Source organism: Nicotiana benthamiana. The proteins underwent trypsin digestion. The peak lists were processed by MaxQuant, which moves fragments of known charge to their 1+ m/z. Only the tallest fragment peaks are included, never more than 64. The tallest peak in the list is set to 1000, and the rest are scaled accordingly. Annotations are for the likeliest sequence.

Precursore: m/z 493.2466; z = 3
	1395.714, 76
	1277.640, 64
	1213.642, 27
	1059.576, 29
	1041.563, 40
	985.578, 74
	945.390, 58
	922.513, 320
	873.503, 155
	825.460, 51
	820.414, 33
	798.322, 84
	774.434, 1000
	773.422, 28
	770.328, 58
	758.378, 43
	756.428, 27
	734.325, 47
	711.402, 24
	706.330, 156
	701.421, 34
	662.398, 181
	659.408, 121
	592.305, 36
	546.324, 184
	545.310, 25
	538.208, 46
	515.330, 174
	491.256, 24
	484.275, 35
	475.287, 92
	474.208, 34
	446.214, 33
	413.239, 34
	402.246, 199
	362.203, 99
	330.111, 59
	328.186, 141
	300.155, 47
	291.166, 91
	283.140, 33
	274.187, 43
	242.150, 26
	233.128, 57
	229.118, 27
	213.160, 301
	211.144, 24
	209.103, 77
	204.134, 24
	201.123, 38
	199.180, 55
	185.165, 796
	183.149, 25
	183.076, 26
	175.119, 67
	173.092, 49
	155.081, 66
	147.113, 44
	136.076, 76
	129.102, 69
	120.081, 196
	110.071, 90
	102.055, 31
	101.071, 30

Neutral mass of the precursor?
From (m/z − 1.00728) × 3 we get 1476.718 Da.

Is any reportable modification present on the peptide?
Yes, this peptide carries oxidation on M3.

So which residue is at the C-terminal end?
R, arginine.

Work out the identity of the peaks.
{"175.12": "y1", "274.19": "y2", "402.25": "y3", "515.33": "y4", "662.40": "y5", "825.46": "y6", "413.24": "y6++", "922.51": "y7", "1059.58": "y8", "1277.64": "y10", "1213.64": "y10-CH4SO", "183.08": "b2-H2O", "330.11": "b3-H2O", "538.21": "b5-H2O", "798.32": "b7-H2O", "945.39": "b8-H2O", "102.06": "a1", "173.09": "a2", "101.07": "immonium Q", "110.07": "immonium H", "120.08": "immonium F", "136.08": "immonium Y"}

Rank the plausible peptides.
EAM(ox)AHPYFLQVR, 0.99